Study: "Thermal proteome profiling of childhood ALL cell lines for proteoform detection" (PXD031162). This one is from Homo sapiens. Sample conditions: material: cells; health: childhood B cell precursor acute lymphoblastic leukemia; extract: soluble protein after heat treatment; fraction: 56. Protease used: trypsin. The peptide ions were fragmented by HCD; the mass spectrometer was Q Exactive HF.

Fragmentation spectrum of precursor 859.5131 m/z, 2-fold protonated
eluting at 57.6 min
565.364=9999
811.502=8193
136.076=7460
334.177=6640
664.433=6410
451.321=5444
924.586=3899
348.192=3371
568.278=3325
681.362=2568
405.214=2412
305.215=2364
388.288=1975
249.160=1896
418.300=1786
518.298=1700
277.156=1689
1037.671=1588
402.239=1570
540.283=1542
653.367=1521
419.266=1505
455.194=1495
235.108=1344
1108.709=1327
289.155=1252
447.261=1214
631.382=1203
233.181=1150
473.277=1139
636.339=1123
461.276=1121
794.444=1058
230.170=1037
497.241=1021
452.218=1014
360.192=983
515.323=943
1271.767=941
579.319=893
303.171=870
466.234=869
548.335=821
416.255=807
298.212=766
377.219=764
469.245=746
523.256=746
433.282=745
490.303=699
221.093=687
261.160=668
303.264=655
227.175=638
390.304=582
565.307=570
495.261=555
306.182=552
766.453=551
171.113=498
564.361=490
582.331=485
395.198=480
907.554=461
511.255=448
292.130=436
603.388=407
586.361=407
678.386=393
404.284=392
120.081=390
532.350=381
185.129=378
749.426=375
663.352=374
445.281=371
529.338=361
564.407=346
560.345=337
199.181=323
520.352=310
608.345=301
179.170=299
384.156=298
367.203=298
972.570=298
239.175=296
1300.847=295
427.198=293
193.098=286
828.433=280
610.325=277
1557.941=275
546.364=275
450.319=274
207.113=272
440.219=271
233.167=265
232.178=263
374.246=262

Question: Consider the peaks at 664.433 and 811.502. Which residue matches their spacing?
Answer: Here the gap is 147.069, a match for phenylalanine (F) with its residue mass of 147.068.

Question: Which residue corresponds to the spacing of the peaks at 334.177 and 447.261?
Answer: A gap of 113.084 fits leucine or isoleucine (L/I), residue mass 113.084.

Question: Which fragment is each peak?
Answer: 120.081: immonium F, 136.076: immonium Y, 171.113: b2, 185.129: internal-AL, 193.098: internal-GY-28, 199.181: internal-LL-28, 207.113: internal-YA-28, 221.093: internal-GY, 227.175: internal-LL, 233.167: internal-LF-28, 235.108: internal-YA, 249.160: internal-YI-28, 261.160: internal-LF, 277.156: internal-YI, 298.212: internal-ALL, 305.215: intact tag, 306.182: a3, 334.177: b3, 348.192: internal-IYA, 374.246: internal-LLF, 419.266: a4, 440.219: internal-YIY, 445.281: internal-ALLF, 447.261: b4, 451.321: y1, 461.276: internal-IYAL, 497.241: internal-GYIY, 511.255: internal-YIYA, 548.335: y2-17, 565.364: y2, 582.331: a5, 610.325: b5, 653.367: a6, 663.352: b6-18, 664.433: y3, 681.362: b6, 766.453: a7, 794.444: b7, 811.502: y4, 907.554: y5-17, 924.586: y5, 1037.671: y6, 1108.709: y7, 1271.767: y8

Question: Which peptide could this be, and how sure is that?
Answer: IGYIYALLFVNK[TMTpro] - firm

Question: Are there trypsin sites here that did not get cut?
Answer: Zero missed sites.

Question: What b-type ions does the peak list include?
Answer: b2, b3, b4, b5, b6 and b7.

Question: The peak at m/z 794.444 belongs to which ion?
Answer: Identity of m/z 794.444: b7 - the first 7 residues (IGYIYAL), charge 1+.

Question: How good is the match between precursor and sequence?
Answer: Calculation gives m/z 859.5142, hence an error of -1.3 ppm.